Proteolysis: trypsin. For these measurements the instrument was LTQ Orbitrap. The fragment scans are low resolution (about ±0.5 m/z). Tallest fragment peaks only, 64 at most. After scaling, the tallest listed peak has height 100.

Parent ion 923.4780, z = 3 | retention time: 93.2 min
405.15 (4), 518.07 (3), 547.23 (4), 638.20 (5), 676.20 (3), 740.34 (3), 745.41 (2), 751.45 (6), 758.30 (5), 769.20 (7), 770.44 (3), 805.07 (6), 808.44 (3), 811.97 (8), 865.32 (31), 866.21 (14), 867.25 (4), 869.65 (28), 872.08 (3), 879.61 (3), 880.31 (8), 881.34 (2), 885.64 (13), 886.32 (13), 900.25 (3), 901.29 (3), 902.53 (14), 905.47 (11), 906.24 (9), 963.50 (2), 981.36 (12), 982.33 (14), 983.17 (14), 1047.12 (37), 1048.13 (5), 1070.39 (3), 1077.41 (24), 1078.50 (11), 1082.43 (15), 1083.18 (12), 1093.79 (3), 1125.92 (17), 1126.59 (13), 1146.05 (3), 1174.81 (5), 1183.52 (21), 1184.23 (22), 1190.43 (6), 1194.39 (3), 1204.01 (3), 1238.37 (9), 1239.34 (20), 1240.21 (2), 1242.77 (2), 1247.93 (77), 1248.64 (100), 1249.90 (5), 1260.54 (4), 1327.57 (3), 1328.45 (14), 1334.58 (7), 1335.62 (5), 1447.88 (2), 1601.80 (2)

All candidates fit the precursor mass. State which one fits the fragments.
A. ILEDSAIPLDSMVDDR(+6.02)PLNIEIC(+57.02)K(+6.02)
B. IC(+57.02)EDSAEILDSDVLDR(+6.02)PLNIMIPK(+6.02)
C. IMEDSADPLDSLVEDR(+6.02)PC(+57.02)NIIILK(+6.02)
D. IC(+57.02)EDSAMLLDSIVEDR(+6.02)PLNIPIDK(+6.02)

Answer: B, IC(+57.02)EDSAEILDSDVLDR(+6.02)PLNIMIPK(+6.02).

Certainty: confident
Peak annotations: 1248.64 y22++, 1047.12 y18++, 869.65 y15++, 1183.52 y21++, 1239.34 y22-H2O++, 1125.92 y20++, 1082.43 y19++, 982.33 y17++, 1328.45 y23++, 811.97 y14++, 1174.81 y21-H2O++, 1093.79 y9+, 518.07 b4+, 676.20 b6+